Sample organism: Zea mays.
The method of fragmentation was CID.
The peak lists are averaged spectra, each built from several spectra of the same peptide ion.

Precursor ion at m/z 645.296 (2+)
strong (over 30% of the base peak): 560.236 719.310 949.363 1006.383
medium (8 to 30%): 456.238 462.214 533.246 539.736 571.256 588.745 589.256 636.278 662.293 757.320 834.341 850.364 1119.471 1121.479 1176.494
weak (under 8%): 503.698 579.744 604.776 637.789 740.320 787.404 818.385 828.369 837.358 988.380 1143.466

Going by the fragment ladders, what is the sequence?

Taking the precursor at m/z 645.296 with its charge of 2+, we get a neutral mass of 1288.577 Da.

y ions in order from the C-terminus, measured from water plus a proton (19.018):
y? 462.214: +443.196 = residues not identified by this step
y? 533.246: +71.032 = A
y? 662.293: +129.047 = E
y? 719.310: +57.017 = G
y? 834.341: +115.031 = D
y? 949.363: +115.022 = D
y? 1006.383: +57.020 = G
y? 1119.471: +113.088 = L/I
y? 1176.494: +57.023 = G
From the last y ion to the whole peptide (MH+): 113.09 = L/I

Stepping through the b ions from the N-terminus, beginning from a proton (1.007):
b? 456.238: +455.231 = residues not identified by this step
b? 571.256: +115.018 = D
b? 757.320: +186.064 = a gap that could be W, or A + D, or E + G
b? 828.369: +71.049 = A
b? 1143.466: +315.097 = residues not identified by this step
Last b ion to MH+ minus water: 128.11 = K

Partial sequence: LGLGDDGEA[315.097]K. Each L may be isoleucine.

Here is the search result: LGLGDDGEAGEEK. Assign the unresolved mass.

GEE accounts for the 315.097 gap (calc. 315.107).
Calculated mass 1288.578 Da; observed 1288.577 Da.

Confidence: confident
Annotation: b5+ at 456.238, y4+ at 462.214, y10++ at 503.698, y5+ at 533.246, y11++ at 560.236, b6+ at 571.256, y12-H2O++ at 579.744, y12++ at 588.745, y12++ isotope at 589.256, precursor-H2O++ at 636.278, y6+ at 662.293, y7+ at 719.310, b8+ at 757.320, b9+ at 828.369, y8+ at 834.341, y9+ at 949.363, y10-H2O+ at 988.380, y10+ at 1006.383, y11+ at 1119.471, b12+ at 1143.466, y12+ at 1176.494